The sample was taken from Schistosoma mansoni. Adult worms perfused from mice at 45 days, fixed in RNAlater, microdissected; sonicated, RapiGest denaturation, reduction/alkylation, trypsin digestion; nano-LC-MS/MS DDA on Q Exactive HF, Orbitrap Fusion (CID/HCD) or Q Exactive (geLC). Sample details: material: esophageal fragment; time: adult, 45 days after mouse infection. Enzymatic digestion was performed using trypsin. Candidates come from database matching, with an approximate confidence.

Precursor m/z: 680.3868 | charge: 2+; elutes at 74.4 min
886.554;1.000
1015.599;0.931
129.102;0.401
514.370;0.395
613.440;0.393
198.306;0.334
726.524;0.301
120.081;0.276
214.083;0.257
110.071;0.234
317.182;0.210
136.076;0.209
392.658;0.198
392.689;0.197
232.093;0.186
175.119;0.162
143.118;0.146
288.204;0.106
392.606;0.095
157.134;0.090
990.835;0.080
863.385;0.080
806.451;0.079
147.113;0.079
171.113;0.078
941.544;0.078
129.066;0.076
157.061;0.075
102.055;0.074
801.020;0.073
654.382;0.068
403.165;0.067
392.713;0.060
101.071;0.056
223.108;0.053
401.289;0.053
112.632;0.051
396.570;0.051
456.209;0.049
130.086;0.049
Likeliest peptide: SSGLEC(+57.02)LVLILR
Est. probability: 99%
Calculated mass: 1358.7592 Da | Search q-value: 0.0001 | Taxon: Schistosoma mansoni | Neutral mass: 1358.759 Da | Residues whose order the peaks leave open: S1-G3
Assigned peaks: 886.554: y7, 1015.599: y8, 514.370: y4, 613.440: y5, 726.524: y6, 214.083: b3-H2O, 232.093: b3, 175.119: y1, 143.118: int(GL-CO), 288.204: y2, 171.113: int(GL), 157.061: b2-H2O, 102.055: immonium E, 403.165: int(LEC(+57.02)), 401.289: y3, 456.209: b5-H2O